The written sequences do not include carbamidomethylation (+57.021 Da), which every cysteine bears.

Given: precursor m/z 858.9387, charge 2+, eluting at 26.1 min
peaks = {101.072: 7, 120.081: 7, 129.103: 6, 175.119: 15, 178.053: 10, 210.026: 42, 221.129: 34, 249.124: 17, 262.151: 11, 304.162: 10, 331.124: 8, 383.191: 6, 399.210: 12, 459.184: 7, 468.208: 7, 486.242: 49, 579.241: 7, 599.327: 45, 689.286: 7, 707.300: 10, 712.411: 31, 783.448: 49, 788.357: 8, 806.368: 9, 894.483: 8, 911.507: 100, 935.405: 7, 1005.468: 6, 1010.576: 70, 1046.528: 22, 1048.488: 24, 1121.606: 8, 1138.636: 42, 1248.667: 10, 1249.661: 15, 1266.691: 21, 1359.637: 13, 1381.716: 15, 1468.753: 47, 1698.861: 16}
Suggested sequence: TFSDQQVQAIISHSR (prob. 0.99)
Formula: C73H117N23O25; Precursor mass error: +2.2 ppm; Intensity explained: 79%; Bond coverage: 13 of 14; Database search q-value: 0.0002; Precursor neutral mass: 1715.863 Da; Residues whose order the peaks leave open: T1-F2
Peak assignments: 101.072 immonium Q; 120.081 immonium F; 175.119 y1; 221.129 a2; 249.124 b2; 262.151 y2; 331.124 internal SDQ; 399.210 y3; 459.184 internal SDQQ; 486.242 y4; 579.241 b5; 599.327 y5; 689.286 b6-H2O; 707.300 b6; 712.411 y6; 783.448 y7; 788.357 b7-H2O; 806.368 b7; 894.483 y8-NH3; 911.507 y8; 1005.468 b9; 1010.576 y9; 1121.606 y10-NH3; 1138.636 y10; 1249.661 y11-NH3; 1266.691 y11; 1381.716 y12; 1468.753 y13

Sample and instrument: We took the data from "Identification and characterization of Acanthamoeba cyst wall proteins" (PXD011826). Sample species: Acanthamoeba castellanii str. Neff. Enzymatic digestion was performed using trypsin.